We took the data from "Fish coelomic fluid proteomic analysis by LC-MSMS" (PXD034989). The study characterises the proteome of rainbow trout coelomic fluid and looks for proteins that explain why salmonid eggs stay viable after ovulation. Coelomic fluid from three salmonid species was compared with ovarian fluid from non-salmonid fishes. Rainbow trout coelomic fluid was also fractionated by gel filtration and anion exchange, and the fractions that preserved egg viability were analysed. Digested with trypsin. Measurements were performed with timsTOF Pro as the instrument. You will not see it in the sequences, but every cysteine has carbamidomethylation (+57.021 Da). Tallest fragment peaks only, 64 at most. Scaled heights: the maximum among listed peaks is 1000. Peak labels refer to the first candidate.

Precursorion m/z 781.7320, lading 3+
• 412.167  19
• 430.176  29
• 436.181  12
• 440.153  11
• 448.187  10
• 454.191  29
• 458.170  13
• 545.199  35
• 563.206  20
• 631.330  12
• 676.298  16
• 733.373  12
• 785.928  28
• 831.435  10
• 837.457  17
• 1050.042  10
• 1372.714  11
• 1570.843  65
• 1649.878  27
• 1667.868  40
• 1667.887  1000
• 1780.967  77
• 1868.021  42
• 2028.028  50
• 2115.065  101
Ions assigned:
- 837.457: y7
- 1372.714: y12
- 1570.843: y14
- 785.928: y14(2+)
- 1667.887: y15
- 1780.967: y16
- 1868.021: y17
- 2028.028: y18
- 2115.065: y19
- 563.206: b5
- 676.298: b6
- 1649.878: y15-18
- 458.170: b4-18
- 545.199: b5-18
- 448.187: internal SCSI
Candidate: EVSCSIPPTIDHGIITFAVMR - good, 90%
Modified residues: only the fixed ones
Chemical formula: C103H167N27O31S2
Mass error: -0.9 ppm
Matched intensity: 89%
Stretches of unproven order: E1-V2, P8-T9, I10-I14, I15-R21